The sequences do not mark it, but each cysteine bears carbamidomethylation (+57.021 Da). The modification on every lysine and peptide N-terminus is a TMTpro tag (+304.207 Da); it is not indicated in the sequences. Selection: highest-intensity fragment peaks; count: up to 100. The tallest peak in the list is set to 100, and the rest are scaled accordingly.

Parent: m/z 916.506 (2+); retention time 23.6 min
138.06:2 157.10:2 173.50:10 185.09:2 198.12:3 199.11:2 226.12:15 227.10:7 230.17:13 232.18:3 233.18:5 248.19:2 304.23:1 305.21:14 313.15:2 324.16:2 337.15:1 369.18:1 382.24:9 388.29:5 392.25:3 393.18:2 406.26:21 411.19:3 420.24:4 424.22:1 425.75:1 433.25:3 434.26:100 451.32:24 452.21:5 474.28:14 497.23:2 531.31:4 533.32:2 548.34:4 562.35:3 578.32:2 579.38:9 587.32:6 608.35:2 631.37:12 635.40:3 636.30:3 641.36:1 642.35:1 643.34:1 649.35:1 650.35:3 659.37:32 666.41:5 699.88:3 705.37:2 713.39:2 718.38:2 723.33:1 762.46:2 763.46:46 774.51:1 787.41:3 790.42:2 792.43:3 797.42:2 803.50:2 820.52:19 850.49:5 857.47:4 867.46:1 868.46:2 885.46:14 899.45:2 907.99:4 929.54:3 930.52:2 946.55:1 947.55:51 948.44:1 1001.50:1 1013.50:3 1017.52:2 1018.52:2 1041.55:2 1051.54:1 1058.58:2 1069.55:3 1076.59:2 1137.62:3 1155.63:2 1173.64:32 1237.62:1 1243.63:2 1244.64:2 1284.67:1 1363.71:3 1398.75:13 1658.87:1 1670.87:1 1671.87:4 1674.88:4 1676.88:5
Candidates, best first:
- EPQPEPSPSQK - 0.99
Modified residues: only the fixed ones; Molecular formula: C68[13C]14H132N16[15N]4O26; Monoisotopic mass: 1830.9973 Da; Matched intensity: 75%; Bond coverage: 10 of 10; Precursor neutral mass: 1830.997 Da; Order not shown by the fragments: none
Fragment ions:
434.26  b1
947.55  y6
763.46  y4
1173.64  y8
659.37  b3
451.32  y1
406.26  a1
226.12  int PQ
305.21  whole tag
474.28  y6 2+
885.46  b5
1398.75  y10
631.37  a3
579.38  y2
227.10  int PE
587.32  y8 2+
452.21  int PQPE
850.49  y5
666.41  y3
531.31  b2
857.47  a5
907.99  p-NH3 2+
1069.55  b7
699.88  y10 2+
929.54  y6-H2O
411.19  int PEPS
636.30  int PQPEPS
562.35  y2-NH3
198.12  int PQ-CO
199.11  int PE-CO
185.09  int PS
930.52  y6-NH3
157.10  int PS-CO
324.16  int PEP
578.32  y8-H2O 2+
497.23  int PSPSQ
1155.63  y8-H2O
1076.59  y7
1058.58  y7-H2O
1041.55  a7
313.15  int PSQ
1284.67  y9-NH3
867.46  b5-H2O
425.75  y5 2+
1051.54  b7-H2O
369.18  int PSPS
641.36  b3-H2O

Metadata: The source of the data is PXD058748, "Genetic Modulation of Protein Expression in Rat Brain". The sample was sourced from Rattus norvegicus. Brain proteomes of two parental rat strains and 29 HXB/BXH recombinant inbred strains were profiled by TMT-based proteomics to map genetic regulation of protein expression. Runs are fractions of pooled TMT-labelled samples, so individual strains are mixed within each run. Conditions of this sample: material: whole brain. Proteins were proteolysed with trypsin. Instrument used: Orbitrap Fusion. Fragmentation used: HCD.